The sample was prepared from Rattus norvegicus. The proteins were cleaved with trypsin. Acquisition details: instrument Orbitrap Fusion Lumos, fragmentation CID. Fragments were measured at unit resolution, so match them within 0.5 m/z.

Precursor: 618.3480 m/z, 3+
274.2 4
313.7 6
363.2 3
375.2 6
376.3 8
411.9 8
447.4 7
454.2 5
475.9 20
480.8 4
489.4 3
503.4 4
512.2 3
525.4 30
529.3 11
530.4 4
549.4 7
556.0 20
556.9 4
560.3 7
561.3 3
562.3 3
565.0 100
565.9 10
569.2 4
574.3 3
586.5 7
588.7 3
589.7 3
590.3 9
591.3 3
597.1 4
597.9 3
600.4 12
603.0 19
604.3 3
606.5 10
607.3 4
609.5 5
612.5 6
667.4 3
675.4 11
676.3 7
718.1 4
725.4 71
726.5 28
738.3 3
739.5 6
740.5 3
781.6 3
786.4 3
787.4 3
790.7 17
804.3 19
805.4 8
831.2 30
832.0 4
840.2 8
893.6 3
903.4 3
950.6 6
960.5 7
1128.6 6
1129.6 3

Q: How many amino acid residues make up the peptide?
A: A total of 16 residues.

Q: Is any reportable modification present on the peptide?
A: Yes - a TMT 6/10/11-plex tag on the N-terminus.

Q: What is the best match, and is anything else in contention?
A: (tmt)-VTVPVPAGVEDGQTVR 99%

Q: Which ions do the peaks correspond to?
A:
y2	274.2
y3	375.2
b6^2+	411.9
b8^2+	475.9
y9^2+	480.8
y4	503.4
b9^2+	525.4
b3	529.3
b3 iso1	530.4
y11-H2O^2+	556.0
y5	560.3
y5 iso1	561.3
y11^2+	565.0
b10^2+	590.3
y6	675.4
b5	725.4
b5 iso1	726.5
y7-H2O	786.4
b14^2+	790.7
y7	804.3
y7 iso1	805.4
b15-H2O^2+	831.2
b7	893.6
y8	903.4
b8	950.6
y9	960.5
y11	1128.6
y11 iso1	1129.6

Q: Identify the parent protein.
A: DnaJ homolog subfamily A member 3, mitochondrial (Dnaja3, A6K4R9), residues 304 to 319 (shared; other genes: 1).

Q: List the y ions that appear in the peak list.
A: y2, y3, y4, y5, y6, y7, y8, y9 and y11.

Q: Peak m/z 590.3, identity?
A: For m/z 590.3, the assignment is b10^2+: the first 10 residues (VTVPVPAGVE), charge 2+.

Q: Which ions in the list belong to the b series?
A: b3, b5, b6, b7, b8, b9, b10 and b14.